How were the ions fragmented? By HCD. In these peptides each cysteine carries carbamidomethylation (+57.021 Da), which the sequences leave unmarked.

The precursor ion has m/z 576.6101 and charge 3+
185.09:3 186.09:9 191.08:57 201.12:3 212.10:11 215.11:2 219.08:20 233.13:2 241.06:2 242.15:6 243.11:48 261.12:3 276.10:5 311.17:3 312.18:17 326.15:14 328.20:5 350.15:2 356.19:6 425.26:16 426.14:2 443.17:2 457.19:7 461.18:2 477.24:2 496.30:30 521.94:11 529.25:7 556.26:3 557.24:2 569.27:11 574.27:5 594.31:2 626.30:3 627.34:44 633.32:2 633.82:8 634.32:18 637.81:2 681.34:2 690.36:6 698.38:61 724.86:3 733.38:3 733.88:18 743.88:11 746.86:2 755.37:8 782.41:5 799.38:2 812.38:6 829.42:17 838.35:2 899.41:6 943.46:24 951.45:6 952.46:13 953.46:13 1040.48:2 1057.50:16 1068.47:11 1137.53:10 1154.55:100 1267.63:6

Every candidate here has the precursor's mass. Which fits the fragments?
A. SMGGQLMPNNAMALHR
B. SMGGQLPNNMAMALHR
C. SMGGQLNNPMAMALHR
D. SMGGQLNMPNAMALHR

B fits best. Looking at matched b and y ions, we get 13 for A, 17 for B, 15 for C and 13 for D.

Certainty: near certain
Identified fragments:
ion	m/z
GQ internal	186.09
a(2)+	191.08
PN internal	212.10
b(2)+	219.08
QL internal	242.15
GGQ internal	243.11
b(3)+	276.10
y(2)+	312.18
PNN internal	326.15
GGQL internal	356.19
y(3)+	425.26
b(5)-H2O+	443.17
PNNM internal	457.19
b(5)+	461.18
y(4)+	496.30
b(6)-H2O+	556.26
b(6)-NH3+	557.24
y(10)-NH3++	569.27
b(6)+	574.27
y(5)+	627.34
y(11)++	634.32
y(6)+	698.38
y(14)-NH3++	746.86
y(14)++	755.37
y(7)+	829.42
b(9)+	899.41
y(8)+	943.46
y(9)-NH3+	1040.48
y(9)+	1057.50
y(10)-NH3+	1137.53
y(10)+	1154.55
y(11)+	1267.63